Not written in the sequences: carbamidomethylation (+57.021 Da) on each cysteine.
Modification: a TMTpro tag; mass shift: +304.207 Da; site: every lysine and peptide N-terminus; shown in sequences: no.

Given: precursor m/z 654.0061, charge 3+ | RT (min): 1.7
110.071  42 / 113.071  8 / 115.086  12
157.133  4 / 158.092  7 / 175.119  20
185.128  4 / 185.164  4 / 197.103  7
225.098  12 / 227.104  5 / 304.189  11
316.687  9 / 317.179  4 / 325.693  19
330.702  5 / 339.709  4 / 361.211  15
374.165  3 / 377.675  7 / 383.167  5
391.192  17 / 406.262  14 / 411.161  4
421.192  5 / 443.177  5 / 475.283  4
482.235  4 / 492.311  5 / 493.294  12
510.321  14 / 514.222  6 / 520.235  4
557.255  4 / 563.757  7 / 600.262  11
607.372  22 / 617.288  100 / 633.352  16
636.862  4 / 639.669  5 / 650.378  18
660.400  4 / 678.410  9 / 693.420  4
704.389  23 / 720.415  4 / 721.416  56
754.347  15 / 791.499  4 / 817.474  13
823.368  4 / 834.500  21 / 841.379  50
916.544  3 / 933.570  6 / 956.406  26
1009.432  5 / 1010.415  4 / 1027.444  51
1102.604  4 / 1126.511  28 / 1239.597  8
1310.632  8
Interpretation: TSR[+0.9840]ALVADSHPESER (confidence 90%)
Modifications: citrullination on R3
Mass error: -0.9 ppm
Share of listed intensity explained: 85%
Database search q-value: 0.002
Protein: Spectrin beta chain, non-erythrocytic 1 (SPTBN1, Q01082)
Precursor neutral mass: 1958.996 Da
Fragment assignments:
m/z 175.119: y1
m/z 391.192: y3
m/z 520.235: y4
m/z 617.288: y5
m/z 754.347: y6
m/z 377.675: y6^2
m/z 841.379: y7
m/z 421.192: y7^2
m/z 956.406: y8
m/z 1027.444: y9
m/z 514.222: y9^2
m/z 1126.511: y10
m/z 563.757: y10^2
m/z 1239.597: y11
m/z 1310.632: y12
m/z 406.262: b1
m/z 493.294: b2
m/z 650.378: b3
m/z 325.693: b3^2
m/z 721.416: b4
m/z 361.211: b4^2
m/z 834.500: b5
m/z 933.570: b6
m/z 158.092: y1-NH3
m/z 374.165: y3-NH3
m/z 600.262: y5-NH3
m/z 823.368: y7-H2O
m/z 1009.432: y9-H2O
m/z 1010.415: y9-NH3
m/z 475.283: b2-H2O
m/z 633.352: b3-NH3
m/z 316.687: b3-H2O^2
m/z 317.179: b3-NH3^2
m/z 704.389: b4-NH3
m/z 817.474: b5-NH3
m/z 916.544: b6-NH3
m/z 1102.604: b8-NH3
m/z 693.420: a4
m/z 157.133: internal-AL-CO
m/z 185.128: internal-AL
m/z 197.103: internal-SH-CO
m/z 225.098: internal-SH
m/z 227.104: internal-PE
m/z 411.161: internal-ADSH
m/z 443.177: internal-PESE
m/z 110.071: immonium H

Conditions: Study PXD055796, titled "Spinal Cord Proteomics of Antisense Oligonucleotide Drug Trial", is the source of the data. The origin of the sample is Homo sapiens. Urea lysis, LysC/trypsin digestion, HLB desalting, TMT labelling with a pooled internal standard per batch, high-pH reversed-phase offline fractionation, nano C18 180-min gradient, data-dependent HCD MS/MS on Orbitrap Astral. The sample was digested using trypsin. Fragment spectra were generated by HCD and measured on Orbitrap Astral.